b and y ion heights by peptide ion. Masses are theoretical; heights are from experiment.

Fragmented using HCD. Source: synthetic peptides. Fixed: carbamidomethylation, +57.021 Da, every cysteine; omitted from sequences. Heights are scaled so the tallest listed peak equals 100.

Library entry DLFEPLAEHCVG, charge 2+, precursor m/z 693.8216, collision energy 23
175.108	1	y2
229.118	32	b2
335.138	1	y3
376.187	43	b3
441.711	29	y8(2+)
472.197	6	y4
505.229	31	b4
506.232	9	y9(2+)
579.766	20	y10(2+)
601.240	5	y5
602.282	1	b5
606.771	3	b10(2+)
672.277	10	y6
715.366	3	b6
785.361	2	y7
786.403	3	b7
882.414	100	y8
1011.456	18	y9
1158.525	12	y10

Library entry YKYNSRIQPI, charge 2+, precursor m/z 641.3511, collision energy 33
132.102	5	y1
229.155	100	y2
292.166	14	b2
357.213	4	y3
455.229	8	b3
527.277	4	b8(2+)
559.819	12	y9(2+)
575.804	2	b9(2+)
812.405	4	b6
827.473	18	y7
990.537	73	y8
1053.548	25	b8

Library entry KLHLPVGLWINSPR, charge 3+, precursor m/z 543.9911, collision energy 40
175.119	29	y1
242.186	4	b2
272.172	32	y2
295.195	4	b5(2+)
344.729	1	b6(2+)
359.204	19	y3
373.240	9	b7(2+)
379.245	8	b3
429.782	7	b8(2+)
473.247	100	y4
492.329	27	b4
522.821	3	b9(2+)
586.331	88	y5
589.382	2	b5
688.450	2	b6
745.472	18	b7
772.410	49	y6
858.556	21	b8
885.494	3	y7
942.516	13	y8
1041.584	1	y9
1044.635	5	b9

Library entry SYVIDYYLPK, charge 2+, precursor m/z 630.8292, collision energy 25
147.113	2	y1
244.166	28	y2
251.103	100	b2
350.171	44	b3
357.250	8	y3
456.247	1	y7(2+)
463.255	4	b4
505.781	6	y8(2+)
520.313	4	y4
578.282	1	b5
683.376	10	y5
798.403	40	y6
904.409	1	b7
911.487	61	y7
1010.556	45	y8

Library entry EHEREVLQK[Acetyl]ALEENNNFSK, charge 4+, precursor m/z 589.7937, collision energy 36
147.113	37	y1
234.145	22	y2
267.109	9	b2
381.213	16	y3
390.685	4	b6(2+)
397.875	6	b9(3+)
447.227	21	b7(2+)
495.256	16	y4
511.257	56	b8(2+)
596.309	100	b9(2+)
609.299	19	y5
631.828	43	b10(2+)
688.370	22	b11(2+)
723.342	27	y6
780.363	18	b6
852.385	21	y7
893.448	36	b7
981.427	27	y8
1021.506	38	b8
1094.511	6	y9

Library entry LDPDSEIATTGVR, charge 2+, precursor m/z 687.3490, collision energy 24
229.118	3	b2
432.257	2	y4
533.304	4	y5
573.293	100	y11(2+)
604.341	9	y6
630.807	5	y12(2+)
657.273	3	b6
717.425	5	y7
770.357	2	b7
846.468	3	y8
933.500	5	y9
1048.527	3	y10
1145.580	8	y11

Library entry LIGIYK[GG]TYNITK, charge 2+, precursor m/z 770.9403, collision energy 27
147.113	19	y1
227.175	30	b2
248.160	24	y2
284.197	41	b3
361.245	11	y3
397.281	16	b4
475.287	15	y4
572.803	26	y8(2+)
629.346	10	y9(2+)
638.351	13	y5
657.856	75	y10(2+)
714.398	25	y11(2+)
739.398	47	y6
802.482	14	b6
981.536	44	y7
1144.600	100	y8
1314.705	69	y10

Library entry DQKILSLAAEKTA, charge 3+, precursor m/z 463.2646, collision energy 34
191.103	13	y2
244.093	38	b2
260.142	8	y5(2+)
295.661	13	y6(2+)
319.198	74	y3
343.198	10	b6(2+)
352.203	3	y7(2+)
372.188	24	b3
399.740	2	b7(2+)
435.258	6	b8(2+)
448.240	59	y4
485.272	66	b4
519.277	100	y5
572.850	2	y11(2+)
590.314	92	y6
598.356	29	b5
685.388	61	b6
703.398	8	y7
790.430	4	y8
798.472	13	b7

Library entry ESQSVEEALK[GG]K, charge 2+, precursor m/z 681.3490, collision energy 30
147.113	6	y1
217.082	4	b2
345.140	7	b3
389.251	49	y2
432.173	11	b4
502.335	22	y3
531.241	4	b5
573.372	32	y4
702.414	37	y5
831.457	100	y6
930.525	30	y7
1017.557	55	y8
1145.616	4	y9